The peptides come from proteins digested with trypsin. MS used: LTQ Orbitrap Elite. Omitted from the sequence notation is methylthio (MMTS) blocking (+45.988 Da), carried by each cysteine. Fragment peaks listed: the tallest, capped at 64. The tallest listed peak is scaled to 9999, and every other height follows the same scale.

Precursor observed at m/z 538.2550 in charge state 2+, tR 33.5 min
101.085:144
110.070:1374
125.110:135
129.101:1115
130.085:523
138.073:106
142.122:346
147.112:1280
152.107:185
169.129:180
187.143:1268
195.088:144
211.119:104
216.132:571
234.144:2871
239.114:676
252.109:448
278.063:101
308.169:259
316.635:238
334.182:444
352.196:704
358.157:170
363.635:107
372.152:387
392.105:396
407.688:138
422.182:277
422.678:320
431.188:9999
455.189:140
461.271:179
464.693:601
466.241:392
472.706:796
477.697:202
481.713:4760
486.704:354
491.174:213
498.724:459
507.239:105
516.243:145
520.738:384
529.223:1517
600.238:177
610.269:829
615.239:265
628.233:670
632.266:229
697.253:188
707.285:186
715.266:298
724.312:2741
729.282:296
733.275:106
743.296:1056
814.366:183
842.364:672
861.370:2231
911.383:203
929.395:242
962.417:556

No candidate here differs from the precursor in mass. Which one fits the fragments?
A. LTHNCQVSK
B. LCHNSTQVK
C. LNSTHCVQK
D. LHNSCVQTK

A, which is LTHNCQVSK. Series b and y, matched ions: 16 for A, 4 for B, 4 for C and 4 for D.

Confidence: 0.99
Fragment matches: 110.070 [imm. H], 129.101 [y1-H2O], 130.085 [y1-NH3], 147.112 [y1], 187.143 [a2], 211.119 [int. TH-CO], 216.132 [y2-H2O], 234.144 [y2], 239.114 [int. TH], 252.109 [int. HN], 278.063 [int. CQ], 352.196 [b3], 363.635 [b6-NH3++], 372.152 [b6++], 392.105 [int. NCQ], 422.182 [y7-H2O++], 422.678 [y7-NH3++], 431.188 [y7++], 461.271 [y4], 466.241 [b4], 472.706 [y8-H2O++], 481.713 [y8++], 491.174 [int. NCQV], 610.269 [y5], 615.239 [b5], 707.285 [y6-NH3], 724.312 [y6], 743.296 [b6], 814.366 [a7], 842.364 [b7], 861.370 [y7], 911.383 [b8-H2O], 929.395 [b8], 962.417 [y8]